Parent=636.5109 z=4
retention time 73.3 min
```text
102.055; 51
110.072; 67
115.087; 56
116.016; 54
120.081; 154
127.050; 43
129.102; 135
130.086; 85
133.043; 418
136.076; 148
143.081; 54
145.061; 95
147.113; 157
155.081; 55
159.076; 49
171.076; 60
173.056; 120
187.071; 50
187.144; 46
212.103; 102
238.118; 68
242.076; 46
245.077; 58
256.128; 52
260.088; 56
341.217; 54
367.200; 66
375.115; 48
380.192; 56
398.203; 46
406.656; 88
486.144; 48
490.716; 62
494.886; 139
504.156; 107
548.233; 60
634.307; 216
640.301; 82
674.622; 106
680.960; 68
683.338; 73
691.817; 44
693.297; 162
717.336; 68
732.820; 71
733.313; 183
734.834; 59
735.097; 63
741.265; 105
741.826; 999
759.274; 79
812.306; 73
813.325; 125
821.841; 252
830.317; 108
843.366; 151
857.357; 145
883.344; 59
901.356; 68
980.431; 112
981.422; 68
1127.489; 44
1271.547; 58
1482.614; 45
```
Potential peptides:
  DGSDEPGTAAC(cam)PNGSFHC(cam)TNTGYK 99%
Molecular formula: C103H151N31O41S2
Calculated mass: 2542.0125 Da
Intensity explained: 81%
Cleavages seen: 16 of 23
Source protein: Glucosidase 2 subunit beta (PRKCSH, P14314)
Residues: 60-83
Organism: Homo sapiens
Residues the ladder does not order: D1-G2, P6-T8, G14-S15, T19-T21, G22-Y23
Fragment annotation:
  102.055 immonium E
  110.072 immonium H
  115.087 AA-CO internal
  120.081 immonium F
  129.102 y1-H2O
  130.086 y1-NH3
  133.043 immonium C(cam)
  136.076 immonium Y
  143.081 AA internal
  145.061 a2
  147.113 y1
  155.081 PG internal
  159.076 GT internal
  173.056 b2
  212.103 PN internal
  238.118 PGT-H2O internal
  242.076 b3-H2O
  245.077 DE internal
  256.128 PGT internal
  260.088 b3
  367.200 y3
  375.115 b4
  398.203 PGTAA internal
  486.144 b5-H2O
  490.716 y8^2
  494.886 y13^3
  504.156 b5
  548.233 y14^3
  683.338 y6
  693.297 y12^2
  732.820 y13-H2O^2
  733.313 y13-NH3^2
  741.265 b8-H2O
  741.826 y13^2
  759.274 b8
  812.306 b9-H2O
  813.325 y14-NH3^2
  821.841 y14^2
  830.317 b9
  843.366 y7
  857.357 y15^2
  883.344 b10-H2O
  901.356 b10
  980.431 y8
  1127.489 y9
  1271.547 y11

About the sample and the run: Species sampled: Homo sapiens. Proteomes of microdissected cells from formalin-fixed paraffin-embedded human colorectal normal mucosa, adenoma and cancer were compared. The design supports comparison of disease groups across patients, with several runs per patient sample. Sample conditions: material: colorectal tissue, microdissected cells (FFPE); clinical group: adenoma. Cleavage enzyme: trypsin. Precursor fragmentation: HCD.